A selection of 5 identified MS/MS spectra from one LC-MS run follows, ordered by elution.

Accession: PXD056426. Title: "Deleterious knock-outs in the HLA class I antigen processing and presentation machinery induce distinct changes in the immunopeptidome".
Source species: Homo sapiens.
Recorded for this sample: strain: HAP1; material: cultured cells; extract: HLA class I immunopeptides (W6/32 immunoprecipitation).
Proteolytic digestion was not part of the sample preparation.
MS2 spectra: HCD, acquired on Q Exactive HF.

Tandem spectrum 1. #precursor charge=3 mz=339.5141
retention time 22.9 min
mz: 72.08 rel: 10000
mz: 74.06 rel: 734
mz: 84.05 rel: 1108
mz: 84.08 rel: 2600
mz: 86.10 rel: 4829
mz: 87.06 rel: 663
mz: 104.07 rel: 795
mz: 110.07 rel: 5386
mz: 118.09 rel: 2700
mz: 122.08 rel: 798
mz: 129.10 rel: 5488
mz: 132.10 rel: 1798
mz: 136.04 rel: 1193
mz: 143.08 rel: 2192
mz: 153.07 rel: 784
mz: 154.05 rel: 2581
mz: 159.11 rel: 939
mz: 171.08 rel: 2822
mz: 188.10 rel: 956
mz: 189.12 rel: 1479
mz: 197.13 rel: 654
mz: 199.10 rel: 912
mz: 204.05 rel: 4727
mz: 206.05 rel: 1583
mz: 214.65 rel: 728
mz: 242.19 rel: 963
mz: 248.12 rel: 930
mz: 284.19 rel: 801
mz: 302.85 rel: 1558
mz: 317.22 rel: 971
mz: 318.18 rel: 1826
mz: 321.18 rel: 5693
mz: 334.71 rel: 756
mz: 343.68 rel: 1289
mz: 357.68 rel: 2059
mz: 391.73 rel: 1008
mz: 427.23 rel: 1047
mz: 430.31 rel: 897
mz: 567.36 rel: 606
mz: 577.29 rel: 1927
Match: SM(ox)NTHLKAV
Confidence: very high
Explained peaks:
mz: 72.08 rel: 10000 id: imm(V)
mz: 74.06 rel: 734 id: imm(T)
mz: 84.05 rel: 1108 id: unassigned
mz: 84.08 rel: 2600 id: imm(K-NH3)
mz: 86.10 rel: 4829 id: imm(L/I)
mz: 87.06 rel: 663 id: imm(N)
mz: 104.07 rel: 795 id: unassigned
mz: 110.07 rel: 5386 id: imm(H)
mz: 118.09 rel: 2700 id: y1
mz: 122.08 rel: 798 id: unassigned
mz: 129.10 rel: 5488 id: unassigned
mz: 132.10 rel: 1798 id: unassigned
mz: 136.04 rel: 1193 id: unassigned
mz: 143.08 rel: 2192 id: unassigned
mz: 153.07 rel: 784 id: unassigned
mz: 154.05 rel: 2581 id: unassigned
mz: 159.11 rel: 939 id: y3++
mz: 171.08 rel: 2822 id: b2-CH4SO
mz: 188.10 rel: 956 id: unassigned
mz: 189.12 rel: 1479 id: y2
mz: 197.13 rel: 654 id: unassigned
mz: 199.10 rel: 912 id: unassigned
mz: 204.05 rel: 4727 id: unassigned
mz: 206.05 rel: 1583 id: unassigned
mz: 214.65 rel: 728 id: unassigned
mz: 242.19 rel: 963 id: unassigned
mz: 248.12 rel: 930 id: unassigned
mz: 284.19 rel: 801 id: y5++
mz: 302.85 rel: 1558 id: unassigned
mz: 317.22 rel: 971 id: y3
mz: 318.18 rel: 1826 id: precursor-CH4SO+++
mz: 321.18 rel: 5693 id: unassigned
mz: 334.71 rel: 756 id: y6++
mz: 343.68 rel: 1289 id: unassigned
mz: 357.68 rel: 2059 id: unassigned
mz: 391.73 rel: 1008 id: y7++
mz: 427.23 rel: 1047 id: unassigned
mz: 430.31 rel: 897 id: y4
mz: 567.36 rel: 606 id: y5
mz: 577.29 rel: 1927 id: unassigned

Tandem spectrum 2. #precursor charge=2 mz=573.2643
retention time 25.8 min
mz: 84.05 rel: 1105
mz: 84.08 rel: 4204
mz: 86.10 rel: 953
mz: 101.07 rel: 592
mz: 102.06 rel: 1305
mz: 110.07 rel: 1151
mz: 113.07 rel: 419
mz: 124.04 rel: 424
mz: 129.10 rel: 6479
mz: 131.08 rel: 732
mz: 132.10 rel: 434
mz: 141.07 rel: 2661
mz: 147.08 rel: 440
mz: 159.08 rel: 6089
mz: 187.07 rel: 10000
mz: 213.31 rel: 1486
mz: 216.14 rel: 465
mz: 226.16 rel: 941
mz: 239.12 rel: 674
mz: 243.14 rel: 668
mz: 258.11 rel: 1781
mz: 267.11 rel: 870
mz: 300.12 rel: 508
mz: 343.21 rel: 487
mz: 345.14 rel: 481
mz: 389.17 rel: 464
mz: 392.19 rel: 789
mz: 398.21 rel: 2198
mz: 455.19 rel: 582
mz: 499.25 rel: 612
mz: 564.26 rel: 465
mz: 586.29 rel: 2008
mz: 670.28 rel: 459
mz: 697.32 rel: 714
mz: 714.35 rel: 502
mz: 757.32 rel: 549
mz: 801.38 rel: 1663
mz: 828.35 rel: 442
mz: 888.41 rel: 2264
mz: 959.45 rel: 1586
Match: GEASSQSTHEL
Confidence: very high
Explained peaks:
mz: 84.05 rel: 1105 id: imm(E-H2O)
mz: 84.08 rel: 4204 id: unassigned
mz: 86.10 rel: 953 id: imm(L/I)
mz: 101.07 rel: 592 id: imm(Q)
mz: 102.06 rel: 1305 id: imm(E)
mz: 110.07 rel: 1151 id: imm(H)
mz: 113.07 rel: 419 id: unassigned
mz: 124.04 rel: 424 id: unassigned
mz: 129.10 rel: 6479 id: unassigned
mz: 131.08 rel: 732 id: unassigned
mz: 132.10 rel: 434 id: y1
mz: 141.07 rel: 2661 id: unassigned
mz: 147.08 rel: 440 id: unassigned
mz: 159.08 rel: 6089 id: a2
mz: 187.07 rel: 10000 id: b2
mz: 213.31 rel: 1486 id: unassigned
mz: 216.14 rel: 465 id: unassigned
mz: 226.16 rel: 941 id: unassigned
mz: 239.12 rel: 674 id: TH internal
mz: 243.14 rel: 668 id: y2-H2O
mz: 258.11 rel: 1781 id: b3
mz: 267.11 rel: 870 id: HE internal
mz: 300.12 rel: 508 id: unassigned
mz: 343.21 rel: 487 id: unassigned
mz: 345.14 rel: 481 id: b4
mz: 389.17 rel: 464 id: unassigned
mz: 392.19 rel: 789 id: y7-H2O++
mz: 398.21 rel: 2198 id: y3
mz: 455.19 rel: 582 id: STHE internal
mz: 499.25 rel: 612 id: y4
mz: 564.26 rel: 465 id: precursor-H2O++
mz: 586.29 rel: 2008 id: y5
mz: 670.28 rel: 459 id: unassigned
mz: 697.32 rel: 714 id: y6-NH3
mz: 714.35 rel: 502 id: y6
mz: 757.32 rel: 549 id: unassigned
mz: 801.38 rel: 1663 id: y7
mz: 828.35 rel: 442 id: unassigned
mz: 888.41 rel: 2264 id: y8
mz: 959.45 rel: 1586 id: y9

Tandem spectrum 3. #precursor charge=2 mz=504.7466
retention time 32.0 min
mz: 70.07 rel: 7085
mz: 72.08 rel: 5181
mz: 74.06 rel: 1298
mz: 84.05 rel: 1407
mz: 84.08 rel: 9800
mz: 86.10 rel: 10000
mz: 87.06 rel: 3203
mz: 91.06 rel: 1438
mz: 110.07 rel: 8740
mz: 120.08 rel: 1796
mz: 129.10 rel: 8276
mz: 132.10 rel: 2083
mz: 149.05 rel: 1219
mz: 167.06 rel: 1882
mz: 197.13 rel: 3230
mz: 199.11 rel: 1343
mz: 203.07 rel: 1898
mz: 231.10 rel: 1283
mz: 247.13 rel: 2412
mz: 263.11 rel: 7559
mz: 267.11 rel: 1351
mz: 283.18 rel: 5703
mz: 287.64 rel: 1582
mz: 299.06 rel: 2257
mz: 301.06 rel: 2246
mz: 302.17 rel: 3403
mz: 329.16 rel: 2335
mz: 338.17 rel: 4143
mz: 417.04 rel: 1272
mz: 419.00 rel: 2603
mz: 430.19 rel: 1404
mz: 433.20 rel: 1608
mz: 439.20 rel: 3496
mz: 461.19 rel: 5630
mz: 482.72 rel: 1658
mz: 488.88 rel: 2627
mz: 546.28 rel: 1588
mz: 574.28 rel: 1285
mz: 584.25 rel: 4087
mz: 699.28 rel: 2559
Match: HEGHITSDL
Confidence: very high
Explained peaks:
mz: 70.07 rel: 7085 id: unassigned
mz: 72.08 rel: 5181 id: unassigned
mz: 74.06 rel: 1298 id: imm(T)
mz: 84.05 rel: 1407 id: imm(E-H2O)
mz: 84.08 rel: 9800 id: unassigned
mz: 86.10 rel: 10000 id: imm(L/I)
mz: 87.06 rel: 3203 id: unassigned
mz: 91.06 rel: 1438 id: unassigned
mz: 110.07 rel: 8740 id: imm(H)
mz: 120.08 rel: 1796 id: unassigned
mz: 129.10 rel: 8276 id: unassigned
mz: 132.10 rel: 2083 id: y1
mz: 149.05 rel: 1219 id: unassigned
mz: 167.06 rel: 1882 id: unassigned
mz: 197.13 rel: 3230 id: unassigned
mz: 199.11 rel: 1343 id: unassigned
mz: 203.07 rel: 1898 id: unassigned
mz: 231.10 rel: 1283 id: b4++
mz: 247.13 rel: 2412 id: y2
mz: 263.11 rel: 7559 id: unassigned
mz: 267.11 rel: 1351 id: b2
mz: 283.18 rel: 5703 id: unassigned
mz: 287.64 rel: 1582 id: b5++
mz: 299.06 rel: 2257 id: unassigned
mz: 301.06 rel: 2246 id: unassigned
mz: 302.17 rel: 3403 id: ITS internal
mz: 329.16 rel: 2335 id: b6-H2O++
mz: 338.17 rel: 4143 id: b6++
mz: 417.04 rel: 1272 id: unassigned
mz: 419.00 rel: 2603 id: unassigned
mz: 430.19 rel: 1404 id: b8-H2O++
mz: 433.20 rel: 1608 id: a4
mz: 439.20 rel: 3496 id: b8++
mz: 461.19 rel: 5630 id: b4
mz: 482.72 rel: 1658 id: unassigned
mz: 488.88 rel: 2627 id: unassigned
mz: 546.28 rel: 1588 id: a5
mz: 574.28 rel: 1285 id: b5
mz: 584.25 rel: 4087 id: unassigned
mz: 699.28 rel: 2559 id: unassigned

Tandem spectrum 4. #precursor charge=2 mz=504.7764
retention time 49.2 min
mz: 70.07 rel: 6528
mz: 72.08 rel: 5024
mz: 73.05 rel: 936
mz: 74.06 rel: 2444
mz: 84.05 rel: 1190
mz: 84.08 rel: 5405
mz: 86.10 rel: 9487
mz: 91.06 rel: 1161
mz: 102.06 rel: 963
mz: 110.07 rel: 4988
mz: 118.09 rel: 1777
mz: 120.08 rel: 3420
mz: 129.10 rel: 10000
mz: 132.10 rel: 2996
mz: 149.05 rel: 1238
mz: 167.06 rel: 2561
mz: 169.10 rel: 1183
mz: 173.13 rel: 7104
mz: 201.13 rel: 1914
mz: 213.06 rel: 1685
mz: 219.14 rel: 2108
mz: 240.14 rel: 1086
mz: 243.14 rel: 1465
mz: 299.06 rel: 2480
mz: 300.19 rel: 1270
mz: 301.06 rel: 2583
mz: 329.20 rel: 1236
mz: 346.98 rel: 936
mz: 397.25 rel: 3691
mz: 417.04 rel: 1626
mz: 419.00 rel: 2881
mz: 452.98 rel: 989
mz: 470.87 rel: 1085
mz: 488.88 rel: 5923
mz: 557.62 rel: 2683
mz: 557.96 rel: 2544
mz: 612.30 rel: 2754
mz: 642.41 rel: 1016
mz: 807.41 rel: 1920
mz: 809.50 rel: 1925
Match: KEPEQPPAL
Confidence: high
Explained peaks:
mz: 70.07 rel: 6528 id: imm(P)
mz: 72.08 rel: 5024 id: unassigned
mz: 73.05 rel: 936 id: unassigned
mz: 74.06 rel: 2444 id: unassigned
mz: 84.05 rel: 1190 id: imm(E-H2O)
mz: 84.08 rel: 5405 id: imm(K-NH3)
mz: 86.10 rel: 9487 id: imm(L/I)
mz: 91.06 rel: 1161 id: unassigned
mz: 102.06 rel: 963 id: imm(E)
mz: 110.07 rel: 4988 id: unassigned
mz: 118.09 rel: 1777 id: unassigned
mz: 120.08 rel: 3420 id: unassigned
mz: 129.10 rel: 10000 id: unassigned
mz: 132.10 rel: 2996 id: y1
mz: 149.05 rel: 1238 id: unassigned
mz: 167.06 rel: 2561 id: unassigned
mz: 169.10 rel: 1183 id: unassigned
mz: 173.13 rel: 7104 id: unassigned
mz: 201.13 rel: 1914 id: unassigned
mz: 213.06 rel: 1685 id: unassigned
mz: 219.14 rel: 2108 id: unassigned
mz: 240.14 rel: 1086 id: b2-H2O
mz: 243.14 rel: 1465 id: unassigned
mz: 299.06 rel: 2480 id: unassigned
mz: 300.19 rel: 1270 id: y3
mz: 301.06 rel: 2583 id: unassigned
mz: 329.20 rel: 1236 id: unassigned
mz: 346.98 rel: 936 id: unassigned
mz: 397.25 rel: 3691 id: y4
mz: 417.04 rel: 1626 id: unassigned
mz: 419.00 rel: 2881 id: unassigned
mz: 452.98 rel: 989 id: unassigned
mz: 470.87 rel: 1085 id: unassigned
mz: 488.88 rel: 5923 id: unassigned
mz: 557.62 rel: 2683 id: unassigned
mz: 557.96 rel: 2544 id: unassigned
mz: 612.30 rel: 2754 id: b5
mz: 642.41 rel: 1016 id: unassigned
mz: 807.41 rel: 1920 id: unassigned
mz: 809.50 rel: 1925 id: unassigned

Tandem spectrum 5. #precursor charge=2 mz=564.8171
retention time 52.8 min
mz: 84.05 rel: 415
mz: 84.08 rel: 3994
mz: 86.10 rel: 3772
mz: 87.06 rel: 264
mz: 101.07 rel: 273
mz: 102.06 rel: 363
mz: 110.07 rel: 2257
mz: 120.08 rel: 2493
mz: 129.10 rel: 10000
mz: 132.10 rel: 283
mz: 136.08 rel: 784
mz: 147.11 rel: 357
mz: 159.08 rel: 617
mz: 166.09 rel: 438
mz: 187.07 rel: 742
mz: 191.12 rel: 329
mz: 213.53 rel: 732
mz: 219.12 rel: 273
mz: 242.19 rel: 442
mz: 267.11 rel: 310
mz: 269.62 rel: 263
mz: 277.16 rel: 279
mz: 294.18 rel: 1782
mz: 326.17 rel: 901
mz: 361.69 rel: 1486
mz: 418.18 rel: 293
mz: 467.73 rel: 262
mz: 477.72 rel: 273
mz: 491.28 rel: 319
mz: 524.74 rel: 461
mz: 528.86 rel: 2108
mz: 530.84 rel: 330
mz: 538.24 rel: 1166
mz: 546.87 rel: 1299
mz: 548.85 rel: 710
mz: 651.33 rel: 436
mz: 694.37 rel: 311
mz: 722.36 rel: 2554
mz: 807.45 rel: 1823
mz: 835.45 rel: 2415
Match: REHDIAIKF
Confidence: very high
Explained peaks:
mz: 84.05 rel: 415 id: imm(E-H2O)
mz: 84.08 rel: 3994 id: imm(K-NH3)
mz: 86.10 rel: 3772 id: imm(L/I)
mz: 87.06 rel: 264 id: unassigned
mz: 101.07 rel: 273 id: unassigned
mz: 102.06 rel: 363 id: imm(E)
mz: 110.07 rel: 2257 id: imm(H)
mz: 120.08 rel: 2493 id: imm(F)
mz: 129.10 rel: 10000 id: unassigned
mz: 132.10 rel: 283 id: unassigned
mz: 136.08 rel: 784 id: unassigned
mz: 147.11 rel: 357 id: unassigned
mz: 159.08 rel: 617 id: unassigned
mz: 166.09 rel: 438 id: y1
mz: 187.07 rel: 742 id: unassigned
mz: 191.12 rel: 329 id: unassigned
mz: 213.53 rel: 732 id: unassigned
mz: 219.12 rel: 273 id: unassigned
mz: 242.19 rel: 442 id: IK internal
mz: 267.11 rel: 310 id: EH internal
mz: 269.62 rel: 263 id: b4++
mz: 277.16 rel: 279 id: y2-NH3
mz: 294.18 rel: 1782 id: y2
mz: 326.17 rel: 901 id: b5++
mz: 361.69 rel: 1486 id: b6++
mz: 418.18 rel: 293 id: unassigned
mz: 467.73 rel: 262 id: unassigned
mz: 477.72 rel: 273 id: unassigned
mz: 491.28 rel: 319 id: unassigned
mz: 524.74 rel: 461 id: unassigned
mz: 528.86 rel: 2108 id: unassigned
mz: 530.84 rel: 330 id: unassigned
mz: 538.24 rel: 1166 id: b4
mz: 546.87 rel: 1299 id: unassigned
mz: 548.85 rel: 710 id: unassigned
mz: 651.33 rel: 436 id: b5
mz: 694.37 rel: 311 id: a6
mz: 722.36 rel: 2554 id: b6
mz: 807.45 rel: 1823 id: a7
mz: 835.45 rel: 2415 id: b7